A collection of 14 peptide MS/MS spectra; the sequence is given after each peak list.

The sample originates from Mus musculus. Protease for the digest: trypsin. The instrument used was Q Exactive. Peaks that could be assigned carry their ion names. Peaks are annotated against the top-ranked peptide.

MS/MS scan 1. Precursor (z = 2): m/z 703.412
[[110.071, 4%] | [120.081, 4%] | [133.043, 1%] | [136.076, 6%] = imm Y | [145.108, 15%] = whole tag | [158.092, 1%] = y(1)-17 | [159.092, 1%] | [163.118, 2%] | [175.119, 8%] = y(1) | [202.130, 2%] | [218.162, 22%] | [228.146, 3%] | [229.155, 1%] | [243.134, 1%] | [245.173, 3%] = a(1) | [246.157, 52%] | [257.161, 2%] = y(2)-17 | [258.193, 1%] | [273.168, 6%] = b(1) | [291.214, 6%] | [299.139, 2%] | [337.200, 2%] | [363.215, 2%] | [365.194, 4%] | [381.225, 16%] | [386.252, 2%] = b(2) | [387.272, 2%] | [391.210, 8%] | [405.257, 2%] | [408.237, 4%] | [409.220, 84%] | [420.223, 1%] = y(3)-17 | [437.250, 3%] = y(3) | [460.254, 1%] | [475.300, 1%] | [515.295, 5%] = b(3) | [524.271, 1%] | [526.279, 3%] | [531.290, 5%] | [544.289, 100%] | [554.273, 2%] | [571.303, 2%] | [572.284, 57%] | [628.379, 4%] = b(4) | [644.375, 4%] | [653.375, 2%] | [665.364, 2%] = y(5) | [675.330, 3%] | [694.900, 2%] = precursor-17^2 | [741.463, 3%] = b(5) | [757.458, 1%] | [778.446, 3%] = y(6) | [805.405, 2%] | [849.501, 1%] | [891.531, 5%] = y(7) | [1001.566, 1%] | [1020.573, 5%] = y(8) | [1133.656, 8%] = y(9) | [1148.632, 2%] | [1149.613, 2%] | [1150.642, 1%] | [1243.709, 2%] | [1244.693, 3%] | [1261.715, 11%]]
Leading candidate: [+144.1021]-QLELLVEYVR, 0.90

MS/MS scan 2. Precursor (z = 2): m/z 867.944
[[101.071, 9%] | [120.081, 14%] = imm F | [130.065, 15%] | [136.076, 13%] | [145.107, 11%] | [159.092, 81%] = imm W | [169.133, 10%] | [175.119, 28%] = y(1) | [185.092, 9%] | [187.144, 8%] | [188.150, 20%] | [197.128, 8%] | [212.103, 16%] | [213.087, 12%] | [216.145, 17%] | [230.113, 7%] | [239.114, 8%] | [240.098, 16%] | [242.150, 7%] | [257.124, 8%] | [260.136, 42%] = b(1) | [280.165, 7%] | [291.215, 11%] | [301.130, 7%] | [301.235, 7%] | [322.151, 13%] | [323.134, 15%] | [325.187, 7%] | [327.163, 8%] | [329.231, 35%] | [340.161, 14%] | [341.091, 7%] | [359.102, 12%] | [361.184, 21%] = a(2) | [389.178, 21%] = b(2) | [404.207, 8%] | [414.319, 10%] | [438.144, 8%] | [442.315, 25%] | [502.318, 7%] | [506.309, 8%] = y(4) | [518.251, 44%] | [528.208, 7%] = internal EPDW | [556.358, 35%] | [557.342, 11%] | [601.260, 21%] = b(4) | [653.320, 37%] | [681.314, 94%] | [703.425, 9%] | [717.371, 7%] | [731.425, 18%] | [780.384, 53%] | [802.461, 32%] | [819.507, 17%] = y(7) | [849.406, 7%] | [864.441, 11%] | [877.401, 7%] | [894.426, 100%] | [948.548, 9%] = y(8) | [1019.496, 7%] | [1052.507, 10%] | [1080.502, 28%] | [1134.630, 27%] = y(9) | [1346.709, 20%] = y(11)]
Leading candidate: [+144.1021]-DEPDWESLIFLAR, 0.99

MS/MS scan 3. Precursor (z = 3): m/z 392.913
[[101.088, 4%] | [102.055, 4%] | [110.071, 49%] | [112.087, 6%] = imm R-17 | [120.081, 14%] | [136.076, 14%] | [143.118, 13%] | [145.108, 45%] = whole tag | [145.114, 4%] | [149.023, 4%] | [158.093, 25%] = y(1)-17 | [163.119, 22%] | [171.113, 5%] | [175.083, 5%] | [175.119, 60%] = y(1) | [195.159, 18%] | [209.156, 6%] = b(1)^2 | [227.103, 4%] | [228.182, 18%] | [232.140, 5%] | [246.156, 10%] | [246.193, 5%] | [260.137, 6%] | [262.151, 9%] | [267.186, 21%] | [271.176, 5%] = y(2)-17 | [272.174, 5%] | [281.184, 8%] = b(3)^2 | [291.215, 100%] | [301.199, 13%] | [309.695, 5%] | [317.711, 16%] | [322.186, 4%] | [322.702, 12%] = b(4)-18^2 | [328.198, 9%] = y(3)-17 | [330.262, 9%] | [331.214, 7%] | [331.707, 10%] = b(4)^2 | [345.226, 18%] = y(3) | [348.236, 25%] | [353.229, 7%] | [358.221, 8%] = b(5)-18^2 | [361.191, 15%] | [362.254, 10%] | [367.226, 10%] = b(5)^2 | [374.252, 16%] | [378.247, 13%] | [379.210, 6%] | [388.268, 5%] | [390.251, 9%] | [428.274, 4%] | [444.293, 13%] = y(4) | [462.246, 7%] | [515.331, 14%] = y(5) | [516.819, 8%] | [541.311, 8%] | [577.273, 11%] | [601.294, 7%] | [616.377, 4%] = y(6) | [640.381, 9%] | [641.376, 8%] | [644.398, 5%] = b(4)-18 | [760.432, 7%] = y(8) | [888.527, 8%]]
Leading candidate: [+144.1021]-K[+144.1021]GSTAVGIR, 0.99

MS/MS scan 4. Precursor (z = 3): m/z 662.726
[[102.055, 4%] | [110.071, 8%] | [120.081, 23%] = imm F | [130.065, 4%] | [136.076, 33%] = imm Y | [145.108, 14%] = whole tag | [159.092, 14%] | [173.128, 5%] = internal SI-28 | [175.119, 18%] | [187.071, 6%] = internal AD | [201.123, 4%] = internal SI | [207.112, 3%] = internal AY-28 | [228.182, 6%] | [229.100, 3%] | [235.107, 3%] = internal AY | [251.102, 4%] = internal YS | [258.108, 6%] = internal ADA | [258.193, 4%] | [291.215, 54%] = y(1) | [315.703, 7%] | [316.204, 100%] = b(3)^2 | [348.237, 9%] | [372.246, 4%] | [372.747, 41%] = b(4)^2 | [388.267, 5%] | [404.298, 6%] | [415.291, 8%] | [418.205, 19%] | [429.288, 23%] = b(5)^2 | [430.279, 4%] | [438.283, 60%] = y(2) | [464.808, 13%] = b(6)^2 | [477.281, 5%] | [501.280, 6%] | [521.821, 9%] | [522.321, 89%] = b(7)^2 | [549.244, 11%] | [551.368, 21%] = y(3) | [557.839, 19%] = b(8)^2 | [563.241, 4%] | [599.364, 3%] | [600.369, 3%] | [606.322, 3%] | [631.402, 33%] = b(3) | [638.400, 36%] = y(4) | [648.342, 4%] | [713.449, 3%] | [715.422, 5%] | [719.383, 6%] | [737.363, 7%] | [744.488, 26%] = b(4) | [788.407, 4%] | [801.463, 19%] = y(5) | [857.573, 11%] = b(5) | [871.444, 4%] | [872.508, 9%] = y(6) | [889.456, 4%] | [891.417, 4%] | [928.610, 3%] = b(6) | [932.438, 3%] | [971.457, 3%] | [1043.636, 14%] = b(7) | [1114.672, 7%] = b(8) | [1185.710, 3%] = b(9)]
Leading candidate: [+144.1021]-K[+144.1021]VDIIADAAYSIFK[+144.1021], 0.99

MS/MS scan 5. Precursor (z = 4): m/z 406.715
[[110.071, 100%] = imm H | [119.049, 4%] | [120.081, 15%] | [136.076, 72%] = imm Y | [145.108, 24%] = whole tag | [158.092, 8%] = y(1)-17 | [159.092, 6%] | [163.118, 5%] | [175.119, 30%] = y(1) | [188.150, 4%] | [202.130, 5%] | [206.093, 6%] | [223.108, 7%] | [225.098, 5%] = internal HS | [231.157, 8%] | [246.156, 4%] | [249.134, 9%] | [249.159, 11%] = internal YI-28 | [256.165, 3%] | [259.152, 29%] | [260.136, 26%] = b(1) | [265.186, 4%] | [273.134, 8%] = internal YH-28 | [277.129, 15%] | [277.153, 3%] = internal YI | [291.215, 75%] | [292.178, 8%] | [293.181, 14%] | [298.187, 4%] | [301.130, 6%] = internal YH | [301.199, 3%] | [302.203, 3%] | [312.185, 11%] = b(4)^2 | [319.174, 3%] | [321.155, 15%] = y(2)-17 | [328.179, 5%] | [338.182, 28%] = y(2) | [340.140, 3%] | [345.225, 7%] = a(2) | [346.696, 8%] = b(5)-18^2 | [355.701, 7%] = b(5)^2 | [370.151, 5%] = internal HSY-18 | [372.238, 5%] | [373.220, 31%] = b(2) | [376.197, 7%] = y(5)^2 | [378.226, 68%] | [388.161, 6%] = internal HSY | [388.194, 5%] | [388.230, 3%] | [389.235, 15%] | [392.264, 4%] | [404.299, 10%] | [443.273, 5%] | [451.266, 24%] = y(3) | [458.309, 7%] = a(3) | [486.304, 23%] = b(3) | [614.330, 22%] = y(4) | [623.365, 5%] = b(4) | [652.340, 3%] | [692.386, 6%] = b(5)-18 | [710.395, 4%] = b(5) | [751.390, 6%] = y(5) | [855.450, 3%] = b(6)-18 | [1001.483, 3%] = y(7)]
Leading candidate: [+144.1021]-DLIHSYHYIYR, 0.99

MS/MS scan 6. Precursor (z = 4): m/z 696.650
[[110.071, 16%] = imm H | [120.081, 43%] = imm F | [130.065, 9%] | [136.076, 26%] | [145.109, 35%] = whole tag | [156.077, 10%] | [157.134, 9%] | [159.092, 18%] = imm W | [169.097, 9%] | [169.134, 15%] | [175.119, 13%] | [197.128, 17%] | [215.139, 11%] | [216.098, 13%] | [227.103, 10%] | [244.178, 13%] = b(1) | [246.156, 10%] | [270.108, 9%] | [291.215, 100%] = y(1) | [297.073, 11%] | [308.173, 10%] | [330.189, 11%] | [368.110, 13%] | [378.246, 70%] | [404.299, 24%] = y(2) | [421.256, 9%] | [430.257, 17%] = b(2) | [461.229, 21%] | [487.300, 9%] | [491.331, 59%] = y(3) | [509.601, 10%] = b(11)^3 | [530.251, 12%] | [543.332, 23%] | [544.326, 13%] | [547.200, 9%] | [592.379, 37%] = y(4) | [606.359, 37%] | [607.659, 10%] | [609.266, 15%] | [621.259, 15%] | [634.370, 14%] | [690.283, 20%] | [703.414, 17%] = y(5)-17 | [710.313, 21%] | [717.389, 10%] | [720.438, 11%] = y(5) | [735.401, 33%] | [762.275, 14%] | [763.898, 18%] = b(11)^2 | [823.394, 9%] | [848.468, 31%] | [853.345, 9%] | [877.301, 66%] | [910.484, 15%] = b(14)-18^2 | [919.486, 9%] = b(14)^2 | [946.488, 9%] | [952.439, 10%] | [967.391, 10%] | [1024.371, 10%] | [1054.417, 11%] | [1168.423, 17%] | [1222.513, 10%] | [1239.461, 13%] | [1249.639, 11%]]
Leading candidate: [+144.1021]-VWITTEPHDRFPITLLQTSIK[+144.1021], 0.99

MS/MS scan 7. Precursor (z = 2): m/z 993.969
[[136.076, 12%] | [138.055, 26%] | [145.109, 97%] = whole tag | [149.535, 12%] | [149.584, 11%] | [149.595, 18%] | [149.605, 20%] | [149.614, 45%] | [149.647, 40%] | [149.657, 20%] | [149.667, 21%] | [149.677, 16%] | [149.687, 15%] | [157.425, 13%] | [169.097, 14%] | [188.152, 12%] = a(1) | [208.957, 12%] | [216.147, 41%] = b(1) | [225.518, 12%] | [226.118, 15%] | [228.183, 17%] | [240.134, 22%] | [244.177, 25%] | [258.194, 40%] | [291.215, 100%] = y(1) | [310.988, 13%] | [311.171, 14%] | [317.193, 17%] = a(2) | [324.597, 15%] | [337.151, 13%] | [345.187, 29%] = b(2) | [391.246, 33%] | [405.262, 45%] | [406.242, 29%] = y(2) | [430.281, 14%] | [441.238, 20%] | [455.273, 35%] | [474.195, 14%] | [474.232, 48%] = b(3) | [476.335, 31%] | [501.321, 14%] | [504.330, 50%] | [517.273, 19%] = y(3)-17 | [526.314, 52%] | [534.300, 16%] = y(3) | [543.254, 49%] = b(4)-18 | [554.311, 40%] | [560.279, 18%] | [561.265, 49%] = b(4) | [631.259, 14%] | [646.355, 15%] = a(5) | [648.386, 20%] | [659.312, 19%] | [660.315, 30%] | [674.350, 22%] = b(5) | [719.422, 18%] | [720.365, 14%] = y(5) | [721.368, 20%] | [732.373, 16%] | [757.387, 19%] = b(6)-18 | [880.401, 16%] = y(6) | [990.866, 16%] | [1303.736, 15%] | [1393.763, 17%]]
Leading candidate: [+144.1021]-AEESLTFNAC[+57.0215]ADQDK[+144.1021], 0.99

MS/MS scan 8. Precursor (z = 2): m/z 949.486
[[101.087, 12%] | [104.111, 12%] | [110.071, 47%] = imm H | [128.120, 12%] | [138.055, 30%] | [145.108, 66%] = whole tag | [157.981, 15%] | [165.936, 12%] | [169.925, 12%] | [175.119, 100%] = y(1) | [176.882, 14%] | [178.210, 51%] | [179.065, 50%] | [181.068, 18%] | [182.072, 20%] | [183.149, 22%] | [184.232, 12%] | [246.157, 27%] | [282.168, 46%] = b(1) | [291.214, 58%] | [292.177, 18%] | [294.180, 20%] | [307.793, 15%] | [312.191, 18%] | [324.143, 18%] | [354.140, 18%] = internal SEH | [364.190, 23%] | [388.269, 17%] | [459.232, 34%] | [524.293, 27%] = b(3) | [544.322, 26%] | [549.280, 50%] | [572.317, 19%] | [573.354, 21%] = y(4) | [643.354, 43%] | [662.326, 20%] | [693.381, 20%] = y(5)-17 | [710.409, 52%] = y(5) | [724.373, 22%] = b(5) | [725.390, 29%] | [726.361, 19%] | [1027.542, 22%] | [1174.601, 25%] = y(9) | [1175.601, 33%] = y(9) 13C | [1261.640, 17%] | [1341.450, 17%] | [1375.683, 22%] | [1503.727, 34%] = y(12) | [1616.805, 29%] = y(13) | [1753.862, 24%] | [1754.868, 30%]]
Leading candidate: [+144.1021]-HLEEAFTSEHWLVR, 0.99

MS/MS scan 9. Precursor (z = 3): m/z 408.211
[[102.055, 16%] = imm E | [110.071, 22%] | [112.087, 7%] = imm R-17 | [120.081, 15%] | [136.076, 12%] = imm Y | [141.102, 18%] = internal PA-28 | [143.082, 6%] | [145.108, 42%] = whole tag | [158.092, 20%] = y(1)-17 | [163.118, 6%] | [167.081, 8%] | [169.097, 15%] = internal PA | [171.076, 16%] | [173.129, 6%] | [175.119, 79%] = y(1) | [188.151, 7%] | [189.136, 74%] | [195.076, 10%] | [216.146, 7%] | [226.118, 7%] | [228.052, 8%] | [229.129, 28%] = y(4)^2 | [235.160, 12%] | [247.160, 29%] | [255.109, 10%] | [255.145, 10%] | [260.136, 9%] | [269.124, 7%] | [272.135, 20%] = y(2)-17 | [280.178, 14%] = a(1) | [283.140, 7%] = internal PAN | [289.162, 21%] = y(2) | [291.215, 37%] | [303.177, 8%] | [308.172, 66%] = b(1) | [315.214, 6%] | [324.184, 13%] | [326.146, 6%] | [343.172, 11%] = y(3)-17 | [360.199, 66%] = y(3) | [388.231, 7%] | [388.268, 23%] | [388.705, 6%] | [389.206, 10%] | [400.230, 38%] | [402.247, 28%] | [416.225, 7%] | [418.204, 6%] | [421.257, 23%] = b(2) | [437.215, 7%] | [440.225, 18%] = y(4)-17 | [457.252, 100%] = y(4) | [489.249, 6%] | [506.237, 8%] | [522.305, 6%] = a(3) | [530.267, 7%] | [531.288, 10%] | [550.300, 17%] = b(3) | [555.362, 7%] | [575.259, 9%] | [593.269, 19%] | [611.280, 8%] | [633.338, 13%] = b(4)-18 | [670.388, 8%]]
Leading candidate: [+144.1021]-YIETDPANR, 0.99

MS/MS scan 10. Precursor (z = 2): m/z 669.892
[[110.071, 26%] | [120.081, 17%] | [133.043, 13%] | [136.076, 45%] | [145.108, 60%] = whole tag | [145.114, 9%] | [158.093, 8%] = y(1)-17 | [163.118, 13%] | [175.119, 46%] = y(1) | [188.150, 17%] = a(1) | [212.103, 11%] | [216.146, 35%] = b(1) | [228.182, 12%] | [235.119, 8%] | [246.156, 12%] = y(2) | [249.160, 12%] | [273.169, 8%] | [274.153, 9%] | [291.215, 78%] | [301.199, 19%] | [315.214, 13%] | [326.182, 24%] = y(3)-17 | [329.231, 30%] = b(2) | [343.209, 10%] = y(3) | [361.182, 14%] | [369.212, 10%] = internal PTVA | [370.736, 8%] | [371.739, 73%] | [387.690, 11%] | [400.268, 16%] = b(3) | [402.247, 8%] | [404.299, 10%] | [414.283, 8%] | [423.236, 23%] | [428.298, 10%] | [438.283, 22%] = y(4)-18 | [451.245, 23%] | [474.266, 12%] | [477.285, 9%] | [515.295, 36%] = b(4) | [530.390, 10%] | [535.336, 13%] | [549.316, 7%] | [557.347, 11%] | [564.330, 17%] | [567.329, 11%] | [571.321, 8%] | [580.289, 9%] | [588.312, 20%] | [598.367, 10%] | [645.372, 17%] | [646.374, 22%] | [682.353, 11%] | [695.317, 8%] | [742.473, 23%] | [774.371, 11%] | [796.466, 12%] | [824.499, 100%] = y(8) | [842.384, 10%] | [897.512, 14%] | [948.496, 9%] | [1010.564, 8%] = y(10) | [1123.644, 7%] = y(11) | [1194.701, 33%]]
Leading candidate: [+144.1021]-ALADPTVALPAR, 0.90

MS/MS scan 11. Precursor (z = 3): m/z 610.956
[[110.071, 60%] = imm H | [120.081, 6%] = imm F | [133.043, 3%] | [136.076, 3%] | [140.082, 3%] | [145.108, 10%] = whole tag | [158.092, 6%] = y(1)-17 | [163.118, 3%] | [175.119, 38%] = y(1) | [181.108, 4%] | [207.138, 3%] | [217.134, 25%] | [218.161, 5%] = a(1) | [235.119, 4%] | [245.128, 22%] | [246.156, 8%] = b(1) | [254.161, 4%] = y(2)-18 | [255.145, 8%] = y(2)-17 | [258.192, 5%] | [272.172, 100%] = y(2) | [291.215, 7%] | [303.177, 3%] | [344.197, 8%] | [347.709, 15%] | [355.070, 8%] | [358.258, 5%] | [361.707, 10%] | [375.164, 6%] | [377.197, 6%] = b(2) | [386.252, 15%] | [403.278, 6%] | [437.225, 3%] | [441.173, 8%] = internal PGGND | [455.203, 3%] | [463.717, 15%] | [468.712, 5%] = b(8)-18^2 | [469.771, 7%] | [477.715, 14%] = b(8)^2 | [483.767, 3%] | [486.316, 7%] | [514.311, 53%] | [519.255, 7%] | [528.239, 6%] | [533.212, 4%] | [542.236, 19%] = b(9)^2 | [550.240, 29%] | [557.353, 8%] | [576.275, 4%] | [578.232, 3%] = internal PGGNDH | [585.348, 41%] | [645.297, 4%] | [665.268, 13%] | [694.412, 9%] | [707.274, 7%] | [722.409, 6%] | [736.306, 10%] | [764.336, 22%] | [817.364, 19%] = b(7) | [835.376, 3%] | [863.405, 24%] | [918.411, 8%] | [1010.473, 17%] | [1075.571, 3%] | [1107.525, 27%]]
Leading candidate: [+144.1021]-TMPGGNDHEIFTDPR, 0.99

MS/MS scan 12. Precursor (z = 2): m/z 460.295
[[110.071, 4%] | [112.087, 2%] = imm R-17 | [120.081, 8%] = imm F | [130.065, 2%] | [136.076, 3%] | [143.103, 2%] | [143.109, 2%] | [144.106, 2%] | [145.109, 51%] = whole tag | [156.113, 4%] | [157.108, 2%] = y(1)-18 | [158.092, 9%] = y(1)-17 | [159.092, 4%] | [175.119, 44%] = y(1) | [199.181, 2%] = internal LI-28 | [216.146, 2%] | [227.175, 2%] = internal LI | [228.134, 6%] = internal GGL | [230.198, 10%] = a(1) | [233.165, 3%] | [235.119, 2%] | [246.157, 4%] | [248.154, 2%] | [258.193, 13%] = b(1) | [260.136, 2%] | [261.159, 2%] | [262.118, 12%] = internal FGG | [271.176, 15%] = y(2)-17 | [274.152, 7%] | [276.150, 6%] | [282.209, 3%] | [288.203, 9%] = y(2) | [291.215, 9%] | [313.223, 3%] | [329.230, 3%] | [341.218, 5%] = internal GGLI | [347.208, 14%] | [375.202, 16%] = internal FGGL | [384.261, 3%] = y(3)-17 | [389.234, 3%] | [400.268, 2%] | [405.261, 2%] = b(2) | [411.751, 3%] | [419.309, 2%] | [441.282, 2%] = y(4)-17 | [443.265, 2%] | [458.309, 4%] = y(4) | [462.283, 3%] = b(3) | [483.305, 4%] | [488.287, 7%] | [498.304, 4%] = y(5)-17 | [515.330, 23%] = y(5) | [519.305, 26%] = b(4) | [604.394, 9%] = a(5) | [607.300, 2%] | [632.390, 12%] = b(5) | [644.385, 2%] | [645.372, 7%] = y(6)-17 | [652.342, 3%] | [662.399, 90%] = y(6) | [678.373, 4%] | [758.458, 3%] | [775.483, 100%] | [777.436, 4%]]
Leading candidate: [+144.1021]-IFGGLIR, 0.99

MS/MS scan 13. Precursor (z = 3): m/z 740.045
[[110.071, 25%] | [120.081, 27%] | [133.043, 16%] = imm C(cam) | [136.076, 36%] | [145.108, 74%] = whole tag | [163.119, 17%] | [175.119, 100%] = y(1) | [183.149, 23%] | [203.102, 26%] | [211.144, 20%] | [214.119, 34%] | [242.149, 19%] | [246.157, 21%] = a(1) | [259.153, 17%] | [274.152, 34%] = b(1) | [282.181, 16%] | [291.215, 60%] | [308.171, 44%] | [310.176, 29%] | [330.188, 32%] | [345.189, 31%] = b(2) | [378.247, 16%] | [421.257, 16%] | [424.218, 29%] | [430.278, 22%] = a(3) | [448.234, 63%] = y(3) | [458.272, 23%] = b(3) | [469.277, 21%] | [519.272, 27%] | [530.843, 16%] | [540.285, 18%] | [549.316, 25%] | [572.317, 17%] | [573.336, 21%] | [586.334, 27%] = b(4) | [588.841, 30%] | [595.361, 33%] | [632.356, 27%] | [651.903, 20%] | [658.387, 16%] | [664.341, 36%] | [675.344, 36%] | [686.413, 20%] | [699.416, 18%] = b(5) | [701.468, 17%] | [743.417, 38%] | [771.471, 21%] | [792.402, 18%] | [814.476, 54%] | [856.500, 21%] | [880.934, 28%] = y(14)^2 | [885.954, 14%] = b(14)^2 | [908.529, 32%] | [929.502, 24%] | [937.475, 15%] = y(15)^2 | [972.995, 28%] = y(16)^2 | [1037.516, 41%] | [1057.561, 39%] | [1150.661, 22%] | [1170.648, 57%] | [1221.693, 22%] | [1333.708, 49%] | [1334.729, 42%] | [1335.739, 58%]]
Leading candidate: [+144.1021]-EAIQLVNTREEVEDLC[+57.0215]R, 0.90

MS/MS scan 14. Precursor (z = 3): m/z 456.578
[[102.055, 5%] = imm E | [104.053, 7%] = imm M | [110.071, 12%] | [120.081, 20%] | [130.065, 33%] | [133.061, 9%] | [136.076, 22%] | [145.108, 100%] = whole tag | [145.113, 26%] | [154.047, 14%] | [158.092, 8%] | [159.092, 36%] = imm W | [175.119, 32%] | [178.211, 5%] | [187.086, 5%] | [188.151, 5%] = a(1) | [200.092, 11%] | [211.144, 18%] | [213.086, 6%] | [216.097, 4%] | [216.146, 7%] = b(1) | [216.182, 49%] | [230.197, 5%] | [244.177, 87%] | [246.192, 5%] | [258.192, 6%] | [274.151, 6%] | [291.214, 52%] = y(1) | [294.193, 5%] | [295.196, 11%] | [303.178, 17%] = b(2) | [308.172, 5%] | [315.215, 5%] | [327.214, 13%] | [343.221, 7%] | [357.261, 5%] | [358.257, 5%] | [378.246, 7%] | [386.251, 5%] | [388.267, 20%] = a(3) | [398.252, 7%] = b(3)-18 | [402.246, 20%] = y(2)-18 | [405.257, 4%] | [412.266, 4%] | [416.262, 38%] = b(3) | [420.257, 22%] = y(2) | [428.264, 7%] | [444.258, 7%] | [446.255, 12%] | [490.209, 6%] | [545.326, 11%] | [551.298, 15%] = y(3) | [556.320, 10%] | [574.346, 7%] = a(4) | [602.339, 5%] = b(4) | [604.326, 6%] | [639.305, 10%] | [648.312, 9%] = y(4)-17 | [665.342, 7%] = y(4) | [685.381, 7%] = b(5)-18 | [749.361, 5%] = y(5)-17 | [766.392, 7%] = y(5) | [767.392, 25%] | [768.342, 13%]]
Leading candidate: [+144.1021]-ASLWTNMEK[+144.1021], 0.99